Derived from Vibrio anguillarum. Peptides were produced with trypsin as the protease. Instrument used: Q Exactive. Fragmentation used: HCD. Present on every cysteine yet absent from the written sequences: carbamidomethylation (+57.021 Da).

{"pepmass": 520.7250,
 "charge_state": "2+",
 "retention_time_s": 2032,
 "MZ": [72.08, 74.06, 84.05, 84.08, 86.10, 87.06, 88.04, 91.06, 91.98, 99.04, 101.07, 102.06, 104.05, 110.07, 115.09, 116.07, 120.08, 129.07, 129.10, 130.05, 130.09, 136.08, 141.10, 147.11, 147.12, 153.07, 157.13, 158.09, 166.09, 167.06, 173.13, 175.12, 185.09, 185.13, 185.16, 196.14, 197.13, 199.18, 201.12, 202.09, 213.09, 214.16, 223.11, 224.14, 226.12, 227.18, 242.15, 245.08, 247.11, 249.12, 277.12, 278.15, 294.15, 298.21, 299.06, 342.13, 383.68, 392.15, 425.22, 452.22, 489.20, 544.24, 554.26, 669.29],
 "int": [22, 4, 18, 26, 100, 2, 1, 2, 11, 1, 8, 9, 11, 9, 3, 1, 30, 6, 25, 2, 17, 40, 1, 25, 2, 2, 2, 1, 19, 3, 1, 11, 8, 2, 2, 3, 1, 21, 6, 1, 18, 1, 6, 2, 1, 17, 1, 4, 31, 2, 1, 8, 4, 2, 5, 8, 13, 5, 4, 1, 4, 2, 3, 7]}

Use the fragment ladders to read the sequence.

With m/z 520.7250 and charge 2+, the precursor has a neutral mass of 1039.435 Da.

Reading the y ions from the C-terminus, with water plus a proton (19.018) as the start:
y1 147.11: +128.09 = K
y2 278.15: +131.04 = M
y3 425.22: +147.07 = F
y4 554.26: +129.04 = E
y5 669.29: +115.03 = D
Last y ion to whole peptide (MH+): 371.15 = a gap, left open

So far the sequence reads [371.15 Da]DEFMK, with masses in place of the unread parts.

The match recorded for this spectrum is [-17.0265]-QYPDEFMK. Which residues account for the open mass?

371.15 Da is [-17.0265]-QYP, whose residues add up to 371.148.
Whole peptide: calculated 1039.432 Da, measured 1039.435.

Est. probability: 0.99
Identified fragments:
- 147.11: y1
- 278.15: y2
- 425.22: y3
- 554.26: y4
- 669.29: y5
- 383.68: y6++
- 129.10: y1-H2O
- 130.09: y1-NH3
- 84.05: a1
- 247.11: a2
- 342.13: internal PDE
- 392.15: internal DEF
- 489.20: internal PDEF
- 84.08: immonium K-NH3
- 88.04: immonium D
- 101.07: immonium Q
- 102.06: immonium E
- 104.05: immonium M
- 120.08: immonium F
- 136.08: immonium Y